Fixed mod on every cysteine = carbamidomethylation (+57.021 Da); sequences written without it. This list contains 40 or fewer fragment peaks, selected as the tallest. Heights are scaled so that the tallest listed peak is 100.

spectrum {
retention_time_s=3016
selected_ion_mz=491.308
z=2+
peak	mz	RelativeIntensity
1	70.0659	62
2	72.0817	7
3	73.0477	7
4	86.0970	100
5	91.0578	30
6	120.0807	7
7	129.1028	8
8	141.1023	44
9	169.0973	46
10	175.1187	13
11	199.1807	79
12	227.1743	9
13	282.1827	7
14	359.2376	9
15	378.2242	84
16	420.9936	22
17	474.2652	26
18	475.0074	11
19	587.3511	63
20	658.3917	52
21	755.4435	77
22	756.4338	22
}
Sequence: LIPAIDALR (prob. 99%)
Modified residues: none; Molecular formula: C45H80N12O12; Residues the ladder does not order: A7-L8
Fragment annotation:
175.1187	y1 +R
359.2376	y3 +AL
474.2652	y4 +D
587.3511	y5 +I
658.3917	y6 +A
755.4435	y7 +P
378.2242	y7^2
227.1743	b2 +LI
199.1807	a2
141.1023	int. PA-CO
169.0973	int. PA
282.1827	int. IPA
70.0659	imm P
86.0970	imm L/I

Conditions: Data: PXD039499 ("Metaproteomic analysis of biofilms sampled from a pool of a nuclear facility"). The protease used was trypsin. Measurements were performed with Q Exactive HF as the instrument.